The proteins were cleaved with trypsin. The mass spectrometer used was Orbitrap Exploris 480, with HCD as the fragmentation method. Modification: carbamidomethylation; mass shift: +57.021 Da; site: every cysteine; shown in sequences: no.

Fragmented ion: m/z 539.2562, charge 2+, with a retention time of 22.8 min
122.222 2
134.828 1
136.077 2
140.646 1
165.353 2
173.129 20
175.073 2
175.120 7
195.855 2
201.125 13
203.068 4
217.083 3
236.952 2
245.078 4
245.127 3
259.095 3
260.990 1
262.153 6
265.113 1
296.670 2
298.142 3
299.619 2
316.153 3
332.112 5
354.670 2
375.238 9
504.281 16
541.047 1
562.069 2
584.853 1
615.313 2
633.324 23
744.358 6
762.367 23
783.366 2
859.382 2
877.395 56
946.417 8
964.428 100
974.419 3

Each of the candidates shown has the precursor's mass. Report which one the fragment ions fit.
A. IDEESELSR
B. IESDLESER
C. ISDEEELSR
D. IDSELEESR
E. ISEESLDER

C
The matched b and y ions number 5 for A, 3 for B, 10 for C, 6 for D and 4 for E.

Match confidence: 99%
Annotated peaks:
a(2)	173.13
int. SD-CO	175.07
y(1)	175.12
b(2)	201.13
int. SD	203.07
int. DE-CO	217.08
int. DE	245.08
y(2)-NH3	245.13
int. EE	259.10
y(2)	262.15
b(3)-H2O	298.14
b(3)	316.15
int. SDE	332.11
y(3)	375.24
y(4)	504.28
y(5)-H2O	615.31
y(5)	633.32
y(6)-H2O	744.36
y(6)	762.37
y(7)-H2O	859.38
y(7)	877.40
y(8)-H2O	946.42
y(8)	964.43